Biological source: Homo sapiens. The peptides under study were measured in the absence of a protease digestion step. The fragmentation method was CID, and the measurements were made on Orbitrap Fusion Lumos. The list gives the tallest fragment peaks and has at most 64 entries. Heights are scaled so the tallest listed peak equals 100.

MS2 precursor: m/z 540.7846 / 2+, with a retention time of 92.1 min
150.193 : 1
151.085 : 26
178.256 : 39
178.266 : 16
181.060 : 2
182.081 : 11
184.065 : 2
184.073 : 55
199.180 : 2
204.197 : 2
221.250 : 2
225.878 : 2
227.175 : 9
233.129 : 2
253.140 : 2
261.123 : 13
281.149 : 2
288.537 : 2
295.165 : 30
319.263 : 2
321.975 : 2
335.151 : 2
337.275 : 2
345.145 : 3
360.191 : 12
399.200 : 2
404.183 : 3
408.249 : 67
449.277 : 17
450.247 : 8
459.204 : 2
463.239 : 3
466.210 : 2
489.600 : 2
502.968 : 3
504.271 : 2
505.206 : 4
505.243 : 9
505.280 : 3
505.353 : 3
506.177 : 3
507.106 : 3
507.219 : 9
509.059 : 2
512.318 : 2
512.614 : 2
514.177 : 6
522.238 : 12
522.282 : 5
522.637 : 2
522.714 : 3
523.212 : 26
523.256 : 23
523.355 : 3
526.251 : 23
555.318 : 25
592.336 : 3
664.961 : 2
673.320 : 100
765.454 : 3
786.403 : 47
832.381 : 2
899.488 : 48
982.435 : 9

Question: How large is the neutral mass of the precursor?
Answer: That works out to 1079.555 Da: (m/z − 1.00728) × 2.

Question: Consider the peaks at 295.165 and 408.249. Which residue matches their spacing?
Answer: Observed difference: 113.084. Matching residue: leucine or isoleucine (L/I). Residue mass: 113.084.

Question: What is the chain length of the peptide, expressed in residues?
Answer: 9 amino acid residues.

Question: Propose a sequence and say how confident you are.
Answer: AEDPLFILY
How sure: 0.99
Not ruled out: -

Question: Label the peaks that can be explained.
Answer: 182.081 y1 | 199.180 int(IL-CO) | 227.175 int(IL) | 295.165 y2 | 408.249 y3 | 526.251 b5 | 555.318 y4 | 673.320 b6 | 765.454 y6 | 786.403 b7 | 899.488 b8

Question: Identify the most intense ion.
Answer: m/z 673.320 is due to b6, that is, the first 6 residues (AEDPLF), charge 1+.

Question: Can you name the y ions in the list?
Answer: y1, y2, y3, y4 and y6.

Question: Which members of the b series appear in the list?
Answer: b5, b6, b7 and b8.